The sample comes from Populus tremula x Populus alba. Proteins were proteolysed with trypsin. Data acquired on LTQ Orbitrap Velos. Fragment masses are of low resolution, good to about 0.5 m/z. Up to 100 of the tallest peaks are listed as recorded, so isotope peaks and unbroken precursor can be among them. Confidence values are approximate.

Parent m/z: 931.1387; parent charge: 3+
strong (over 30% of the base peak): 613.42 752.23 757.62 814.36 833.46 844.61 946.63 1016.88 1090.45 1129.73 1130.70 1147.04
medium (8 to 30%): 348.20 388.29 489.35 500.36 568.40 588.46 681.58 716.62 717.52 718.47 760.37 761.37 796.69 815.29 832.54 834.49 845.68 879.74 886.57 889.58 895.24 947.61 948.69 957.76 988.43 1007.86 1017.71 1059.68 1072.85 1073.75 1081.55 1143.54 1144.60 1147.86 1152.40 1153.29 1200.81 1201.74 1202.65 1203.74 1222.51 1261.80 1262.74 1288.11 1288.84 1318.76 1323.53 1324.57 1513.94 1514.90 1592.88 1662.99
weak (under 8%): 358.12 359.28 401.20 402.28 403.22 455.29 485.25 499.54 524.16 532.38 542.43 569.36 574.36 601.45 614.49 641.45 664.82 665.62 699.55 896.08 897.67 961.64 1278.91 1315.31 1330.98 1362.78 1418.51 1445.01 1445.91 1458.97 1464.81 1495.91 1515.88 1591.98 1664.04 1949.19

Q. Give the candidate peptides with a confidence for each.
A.
#1 AAEEVIFGESEVTTGAAGDLQQVTGLAK (99%)

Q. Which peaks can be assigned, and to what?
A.
ion	m/z
y4	388.29
y5	489.35
y6	588.46
y7	716.62
y8	844.61
y9	957.76
y10	1072.85
y11	1129.73
y12	1200.81
y20²⁺	988.43
y21²⁺	1016.88
y22²⁺	1090.45
y23²⁺	1147.04
b4	401.20
b5	500.36
b6	613.42
b7	760.37
b9	946.63
b12	1261.80
b13	1362.78
b16	1591.98
b16²⁺	796.69
b17	1662.99
b23²⁺	1152.40
b24²⁺	1202.65
b26²⁺	1288.11
b27²⁺	1323.53
y7-NH3	699.55
y16-NH3	1513.94
y21-H2O²⁺	1007.86
b11-H2O	1144.60
b14-H2O	1445.91
b15-H2O²⁺	752.23
b25-H2O²⁺	1222.51
b26-H2O²⁺	1278.91
b6 iso1	614.49
y7 iso1	717.52
y8 iso1	845.68
b9 iso1	947.61
y10 iso1	1073.75
y11 iso1	1130.70
y12 iso1	1201.74
b12 iso1	1262.74
y16-NH3 iso1	1514.90
b17 iso1	1664.04